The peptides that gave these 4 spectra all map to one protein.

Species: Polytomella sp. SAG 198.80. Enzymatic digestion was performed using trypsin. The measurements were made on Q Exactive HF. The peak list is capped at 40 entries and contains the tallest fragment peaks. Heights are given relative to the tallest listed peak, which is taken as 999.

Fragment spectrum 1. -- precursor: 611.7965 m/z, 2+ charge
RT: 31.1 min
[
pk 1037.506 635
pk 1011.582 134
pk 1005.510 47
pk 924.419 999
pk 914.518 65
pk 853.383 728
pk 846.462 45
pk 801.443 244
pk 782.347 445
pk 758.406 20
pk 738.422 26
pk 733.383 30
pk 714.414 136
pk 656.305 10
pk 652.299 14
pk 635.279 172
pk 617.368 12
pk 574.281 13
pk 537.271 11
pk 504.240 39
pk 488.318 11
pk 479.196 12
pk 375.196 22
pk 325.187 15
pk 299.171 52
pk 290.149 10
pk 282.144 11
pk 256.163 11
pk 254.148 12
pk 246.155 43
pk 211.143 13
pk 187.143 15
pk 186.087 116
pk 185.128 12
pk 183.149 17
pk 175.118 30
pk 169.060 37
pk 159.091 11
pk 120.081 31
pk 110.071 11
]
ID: GQLAAFMEEAR - 99%
Peak labels: 120.081 -> immonium F, 169.060 -> b(2)-NH3, 175.118 -> y(1), 185.128 -> LA internal, 186.087 -> b(2), 246.155 -> y(2), 256.163 -> LAA internal, 282.144 -> b(3)-NH3, 290.149 -> AAF internal, 299.171 -> b(3), 375.196 -> y(3), 479.196 -> AFME internal, 504.240 -> y(4), 574.281 -> y(10)-H2O++, 635.279 -> y(5), 782.347 -> y(6), 853.383 -> y(7), 924.419 -> y(8), 1037.506 -> y(9)

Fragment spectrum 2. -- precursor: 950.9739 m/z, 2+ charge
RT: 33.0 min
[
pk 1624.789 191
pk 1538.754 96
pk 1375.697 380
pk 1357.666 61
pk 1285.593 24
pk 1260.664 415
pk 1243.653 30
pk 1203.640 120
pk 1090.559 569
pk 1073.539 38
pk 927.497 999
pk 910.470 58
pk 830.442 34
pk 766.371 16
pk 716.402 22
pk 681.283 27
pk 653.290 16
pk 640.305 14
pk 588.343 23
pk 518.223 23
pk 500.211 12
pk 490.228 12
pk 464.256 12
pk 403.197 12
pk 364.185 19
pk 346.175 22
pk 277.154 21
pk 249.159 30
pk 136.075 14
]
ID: LYSYNGLYPNQSNVLR - 90%
Peak labels: 136.075 -> immonium Y, 249.159 -> a(2), 277.154 -> b(2), 346.175 -> b(3)-H2O, 364.185 -> b(3), 464.256 -> y(8)++, 588.343 -> y(5), 640.305 -> PNQSNV internal, 681.283 -> b(6)-NH3, 716.402 -> y(6), 830.442 -> y(7), 910.470 -> y(8)-NH3, 927.497 -> y(8), 1073.539 -> y(9)-NH3, 1090.559 -> y(9), 1203.640 -> y(10), 1260.664 -> y(11), 1624.789 -> y(14)

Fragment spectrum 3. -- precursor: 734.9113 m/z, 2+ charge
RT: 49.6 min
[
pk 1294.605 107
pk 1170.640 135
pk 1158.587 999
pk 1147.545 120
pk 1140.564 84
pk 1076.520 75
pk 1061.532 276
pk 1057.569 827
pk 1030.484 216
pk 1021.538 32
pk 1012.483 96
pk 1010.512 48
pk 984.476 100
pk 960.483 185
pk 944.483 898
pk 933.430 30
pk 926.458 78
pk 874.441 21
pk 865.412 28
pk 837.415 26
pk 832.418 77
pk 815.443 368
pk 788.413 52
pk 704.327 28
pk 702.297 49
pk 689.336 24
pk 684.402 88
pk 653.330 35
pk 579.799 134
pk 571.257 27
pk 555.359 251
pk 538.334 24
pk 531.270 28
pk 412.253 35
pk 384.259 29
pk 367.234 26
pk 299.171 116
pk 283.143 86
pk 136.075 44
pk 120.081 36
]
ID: LANLLEMEPAVLR - 99%
Peak labels: 299.171 -> b(3), 384.259 -> a(4), 412.253 -> b(4), 538.334 -> y(5)-NH3, 555.359 -> y(5), 684.402 -> y(6), 815.443 -> y(7), 944.483 -> y(8), 1057.569 -> y(9)

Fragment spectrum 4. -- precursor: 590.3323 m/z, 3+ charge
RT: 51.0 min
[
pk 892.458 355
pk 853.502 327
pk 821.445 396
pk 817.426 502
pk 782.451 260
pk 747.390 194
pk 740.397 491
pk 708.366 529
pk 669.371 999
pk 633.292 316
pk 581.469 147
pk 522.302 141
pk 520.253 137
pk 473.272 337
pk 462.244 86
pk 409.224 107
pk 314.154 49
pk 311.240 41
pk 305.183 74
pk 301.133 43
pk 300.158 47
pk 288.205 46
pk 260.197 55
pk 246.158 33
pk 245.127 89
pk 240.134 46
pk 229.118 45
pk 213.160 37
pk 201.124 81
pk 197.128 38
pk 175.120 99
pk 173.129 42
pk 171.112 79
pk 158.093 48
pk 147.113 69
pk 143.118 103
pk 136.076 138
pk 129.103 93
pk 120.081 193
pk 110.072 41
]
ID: HYALLALAVALC(cam)PASAK - 99%
Peak labels: 110.072 -> immonium H, 129.103 -> y(1)-H2O, 136.076 -> immonium Y, 143.118 -> AV-CO internal, 147.113 -> y(1), 171.112 -> AV internal, 201.124 -> y(2)-NH3, 301.133 -> b(2), 305.183 -> y(3), 473.272 -> y(5), 633.292 -> y(6), 669.371 -> b(6), 782.451 -> b(7), 817.426 -> y(8), 853.502 -> b(8)

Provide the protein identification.
Eukaryotic translation initiation factor 3 subunit L (PPAR00522_LOCUS1055, A0A7S0Y9T6, Polytomella parva).

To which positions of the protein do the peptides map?
LYSYNGLYPNQSNVLR (194-209), HYALLALAVALCPASAK (309-325), GQLAAFMEEAR (390-400), LANLLEMEPAVLR (423-435).

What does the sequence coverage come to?
Covered: 57 of 519 residues = 11%.